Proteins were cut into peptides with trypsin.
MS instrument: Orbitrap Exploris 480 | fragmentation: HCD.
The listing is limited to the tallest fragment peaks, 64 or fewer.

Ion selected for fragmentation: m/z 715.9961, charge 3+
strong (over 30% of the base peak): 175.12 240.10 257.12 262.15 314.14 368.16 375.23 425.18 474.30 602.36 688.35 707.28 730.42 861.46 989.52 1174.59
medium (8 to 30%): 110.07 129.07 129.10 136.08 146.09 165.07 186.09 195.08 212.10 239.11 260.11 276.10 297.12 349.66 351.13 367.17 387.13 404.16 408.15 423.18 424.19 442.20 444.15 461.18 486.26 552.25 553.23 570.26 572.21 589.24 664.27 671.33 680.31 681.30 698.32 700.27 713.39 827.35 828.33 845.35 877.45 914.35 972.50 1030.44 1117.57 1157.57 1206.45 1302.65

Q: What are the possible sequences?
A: [-17.0265]-QQQGQQM[+15.9949]QGQQM[+15.9949]QQVISR
Assignment confidence: firm

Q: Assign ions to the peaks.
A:
175.12	y1
262.15	y2
375.23	y3
474.30	y4
602.36	y5
730.42	y6
877.45	y7
240.10	b2
368.16	b3
425.18	b4
553.23	b5
681.30	b6
828.33	b7
713.39	y6-NH3
351.13	b3-NH3
408.15	b4-NH3
664.27	b6-NH3
212.10	a2
186.09	QG internal
257.12	QQ internal
276.10	QM[+15.9949] internal
314.14	QQG internal
404.16	QQM[+15.9949] internal
442.20	QQGQ internal
461.18	GQQM[+15.9949] internal

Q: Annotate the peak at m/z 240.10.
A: Peak m/z 240.10 -> b2: the first 2 residues (QQ), charge 1+.

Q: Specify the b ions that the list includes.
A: b2, b3, b4, b5, b6 and b7.

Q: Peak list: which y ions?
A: y1, y2, y3, y4, y5, y6 and y7.

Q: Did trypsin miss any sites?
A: The peptide contains none.